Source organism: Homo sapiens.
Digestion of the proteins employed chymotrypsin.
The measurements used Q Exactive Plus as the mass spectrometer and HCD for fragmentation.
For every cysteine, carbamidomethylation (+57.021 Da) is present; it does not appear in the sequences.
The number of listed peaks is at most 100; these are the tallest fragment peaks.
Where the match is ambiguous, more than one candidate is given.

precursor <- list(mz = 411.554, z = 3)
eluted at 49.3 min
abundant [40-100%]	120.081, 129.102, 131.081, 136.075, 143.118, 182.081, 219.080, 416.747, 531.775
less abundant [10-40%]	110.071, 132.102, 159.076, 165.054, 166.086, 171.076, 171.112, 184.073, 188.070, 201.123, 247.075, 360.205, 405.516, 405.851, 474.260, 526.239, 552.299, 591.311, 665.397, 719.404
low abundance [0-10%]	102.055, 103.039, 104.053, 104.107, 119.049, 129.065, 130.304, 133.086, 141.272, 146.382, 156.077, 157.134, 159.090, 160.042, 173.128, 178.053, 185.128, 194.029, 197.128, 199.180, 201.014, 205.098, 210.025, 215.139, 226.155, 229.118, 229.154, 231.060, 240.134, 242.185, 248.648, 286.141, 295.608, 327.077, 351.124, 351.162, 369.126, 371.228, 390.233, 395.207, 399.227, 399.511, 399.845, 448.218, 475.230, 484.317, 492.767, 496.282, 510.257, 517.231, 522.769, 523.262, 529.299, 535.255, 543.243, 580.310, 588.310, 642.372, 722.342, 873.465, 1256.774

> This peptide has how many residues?
It has 11 residues.

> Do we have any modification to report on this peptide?
No modification to report.

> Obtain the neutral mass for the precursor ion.
Evaluating 3 × (m/z − 1.00728) gives 1231.640 Da.

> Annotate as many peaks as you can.
132.102 (y1) | 591.311 (y5) | 719.404 (y6) | 360.205 (y6^2) | 416.747 (y7^2) | 474.260 (y8^2) | 531.775 (y9^2) | 588.310 (y10^2) | 171.112 (b2) | 286.141 (b3) | 215.139 (y2-H2O) | 522.769 (y9-H2O^2) | 523.262 (y9-NH3^2) | 143.118 (a2)

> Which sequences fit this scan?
{"GLDDIKDRSTL": "99%"}